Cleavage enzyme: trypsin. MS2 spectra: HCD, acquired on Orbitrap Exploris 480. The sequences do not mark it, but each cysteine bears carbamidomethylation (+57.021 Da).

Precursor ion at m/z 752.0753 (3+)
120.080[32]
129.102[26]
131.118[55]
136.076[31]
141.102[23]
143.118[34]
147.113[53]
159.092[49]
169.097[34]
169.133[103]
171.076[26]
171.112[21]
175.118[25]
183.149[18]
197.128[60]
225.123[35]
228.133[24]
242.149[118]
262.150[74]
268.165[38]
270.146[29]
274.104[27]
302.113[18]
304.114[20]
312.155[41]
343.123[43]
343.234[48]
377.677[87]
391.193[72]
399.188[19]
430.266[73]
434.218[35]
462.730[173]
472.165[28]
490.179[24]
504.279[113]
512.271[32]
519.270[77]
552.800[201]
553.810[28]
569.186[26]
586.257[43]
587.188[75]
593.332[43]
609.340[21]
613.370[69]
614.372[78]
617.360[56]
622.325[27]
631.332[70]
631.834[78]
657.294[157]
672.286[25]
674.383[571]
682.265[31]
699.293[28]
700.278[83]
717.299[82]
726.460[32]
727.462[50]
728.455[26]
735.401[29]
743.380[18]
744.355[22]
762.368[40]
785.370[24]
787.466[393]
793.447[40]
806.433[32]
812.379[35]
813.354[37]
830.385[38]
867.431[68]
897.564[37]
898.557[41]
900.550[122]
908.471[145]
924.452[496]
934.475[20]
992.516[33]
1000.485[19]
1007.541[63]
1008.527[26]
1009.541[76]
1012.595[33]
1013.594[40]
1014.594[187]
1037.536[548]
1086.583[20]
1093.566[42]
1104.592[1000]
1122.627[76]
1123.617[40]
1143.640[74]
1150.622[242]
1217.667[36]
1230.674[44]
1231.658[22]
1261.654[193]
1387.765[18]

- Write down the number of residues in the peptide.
  21 amino acid residues.

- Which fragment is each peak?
  y1-18 (129.102); immonium Y (136.076); int AP-28 (141.102); int IG-28 (143.118); y1 (147.113); int AP (169.097); int PV-28 (169.133); int IG (171.112); int PV (197.128); int PIG (268.165); int PVD (312.155); y3 (343.234); b7(2+) (377.677); int PVDS (399.188); y4 (430.266); b8(2+) (434.218); b9(2+) (462.730); y9(2+) (504.279); int PVDSL (512.271); b10(2+) (519.270); y10(2+) (552.800); b5 (586.257); y5 (593.332); y11(2+) (609.340); b6 (657.294); y7 (793.447); b8 (867.431); y8 (908.471); b9 (924.452); y9 (1007.541); a10 (1009.541); b10 (1037.536); y10-18 (1086.583); y10 (1104.592); a11 (1122.627); b11 (1150.622); y11 (1217.667)

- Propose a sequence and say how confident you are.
  NRAEDAPIGLIPVDSLYSPVK
Assignment confidence: 0.99
Other candidates: n/a